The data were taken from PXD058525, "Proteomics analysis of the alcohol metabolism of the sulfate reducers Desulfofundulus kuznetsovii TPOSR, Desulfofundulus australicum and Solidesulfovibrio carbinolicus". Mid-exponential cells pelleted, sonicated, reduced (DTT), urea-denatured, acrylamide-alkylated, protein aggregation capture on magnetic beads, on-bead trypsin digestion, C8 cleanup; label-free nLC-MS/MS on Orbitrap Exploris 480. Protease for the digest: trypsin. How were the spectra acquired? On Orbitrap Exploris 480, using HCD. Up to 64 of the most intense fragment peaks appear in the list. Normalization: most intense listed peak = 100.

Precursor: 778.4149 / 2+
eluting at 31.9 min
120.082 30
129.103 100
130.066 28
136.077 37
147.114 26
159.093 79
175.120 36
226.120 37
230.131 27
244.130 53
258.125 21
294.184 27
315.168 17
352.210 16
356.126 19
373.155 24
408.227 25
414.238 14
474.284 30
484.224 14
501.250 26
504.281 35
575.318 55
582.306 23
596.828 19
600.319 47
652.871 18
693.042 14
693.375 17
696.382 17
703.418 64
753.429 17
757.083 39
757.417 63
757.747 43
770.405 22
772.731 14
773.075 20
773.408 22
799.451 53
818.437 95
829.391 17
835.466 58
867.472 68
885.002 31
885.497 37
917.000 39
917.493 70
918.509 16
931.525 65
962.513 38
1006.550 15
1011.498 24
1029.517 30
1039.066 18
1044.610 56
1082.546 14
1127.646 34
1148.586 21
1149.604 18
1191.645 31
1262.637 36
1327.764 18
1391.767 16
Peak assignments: [(147.114, "y1+"), (294.184, "y2+"), (408.227, "y3+"), (1082.546, "y8+"), (474.284, "b4+"), (799.451, "b7+"), (962.513, "b8+"), (1148.586, "b9+"), (1262.637, "b10+"), (129.103, "y1-H2O+"), (582.306, "y9-H2O++"), (120.082, "imm F"), (136.077, "imm Y"), (159.093, "imm W")]
Suggested sequence: RAFVPVEYWNFK
Probability: 99%
Chemical formula: C77H106N18O17 | Monoisotopic mass: 1554.7983 Da | Intensity explained: 25% | Bond coverage: 6 of 11 | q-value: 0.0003 | Observed mass: 1554.815 Da | Stretches of unproven order: R1-V4, P5-E7
Another precursor seems to contribute: WADKVGGDISIM(ox)LLDKASLER [z=3] - y1+ 175.120, b2+ 258.125, b3+ 373.155, b4+ 501.250, y4+ 504.281, y5+ 575.318, b5+ 600.319, y6+ 703.418, y7+ 818.437, b8+ 829.391, y8+ 931.525, y9+ 1044.610, y10+ 1191.645, y12+ 1391.767